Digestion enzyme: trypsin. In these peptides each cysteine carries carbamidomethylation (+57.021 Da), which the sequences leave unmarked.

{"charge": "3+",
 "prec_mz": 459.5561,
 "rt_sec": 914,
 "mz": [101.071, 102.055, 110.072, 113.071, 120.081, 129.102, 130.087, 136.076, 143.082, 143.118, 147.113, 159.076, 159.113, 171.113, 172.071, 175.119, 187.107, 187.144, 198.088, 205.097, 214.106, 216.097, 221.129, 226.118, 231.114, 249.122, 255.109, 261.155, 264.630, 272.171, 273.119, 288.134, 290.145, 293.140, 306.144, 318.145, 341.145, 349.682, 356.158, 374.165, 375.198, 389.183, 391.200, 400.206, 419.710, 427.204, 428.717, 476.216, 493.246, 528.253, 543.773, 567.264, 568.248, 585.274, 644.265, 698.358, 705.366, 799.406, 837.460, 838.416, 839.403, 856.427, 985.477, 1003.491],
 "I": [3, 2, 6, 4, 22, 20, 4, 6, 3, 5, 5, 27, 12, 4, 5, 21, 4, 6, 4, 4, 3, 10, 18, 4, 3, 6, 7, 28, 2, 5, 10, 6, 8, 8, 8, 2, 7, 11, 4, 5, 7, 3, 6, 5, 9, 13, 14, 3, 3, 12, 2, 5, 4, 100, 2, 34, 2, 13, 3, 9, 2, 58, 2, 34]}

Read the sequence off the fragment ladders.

Precursor (3+) at m/z 459.5561: neutral mass 1375.646 Da.

The y series goes from the C-terminus, and its starting value is water plus a proton (19.018):
y1 175.119: +156.101 = R
y2 290.145: +115.026 = D
y3 427.204: +137.059 = H
y4 528.253: +101.049 = T
y5 585.274: +57.021 = G
y6 698.358: +113.084 = L/I
y7 799.406: +101.048 = T
y8 856.427: +57.021 = G
y9 1003.491: +147.064 = F
Going from the last y ion to the whole peptide (MH+): 373.16 = residues not identified by this step

We read the b series from the N-terminus, starting from a proton (1.007):
b2 159.076: +158.069 = a gap that fits A + S, or G + T (order open)
b3 273.119: +114.043 = N
b4 374.165: +101.046 = T

These steps get as far as [158.069]NTFGTLGTHDR, leaving the gaps open. L = Leu or Ile.

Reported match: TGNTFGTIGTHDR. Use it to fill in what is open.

158.069 Da is TG, whose residues add up to 158.069.
The whole peptide comes to 1375.648 Da, against 1375.646 measured.

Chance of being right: 0.99
Peak assignments:
110.072: imm H
120.081: imm F
143.118: int. IG-CO
159.076: b2
171.113: int. IG
172.071: int. GN
175.119: y1
198.088: int. NT-H2O
205.097: int. FG
214.106: y3++
216.097: int. NT
221.129: int. TF-CO
231.114: int. TF-H2O
249.122: int. TF
255.109: b3-H2O
264.630: y4++
273.119: b3
288.134: int. TFG-H2O
290.145: y2
293.140: y5++
306.144: int. TFG
349.682: y6++
356.158: b4-H2O
374.165: b4
391.200: y7-H2O++
400.206: y7++
419.710: y8-H2O++
427.204: y3
428.717: y8++
493.246: y9-H2O++
528.253: y4
543.773: y10-H2O++
567.264: y5-H2O
568.248: y5-NH3
585.274: y5
698.358: y6
799.406: y7
838.416: y8-H2O
839.403: y8-NH3
856.427: y8
985.477: y9-H2O
1003.491: y9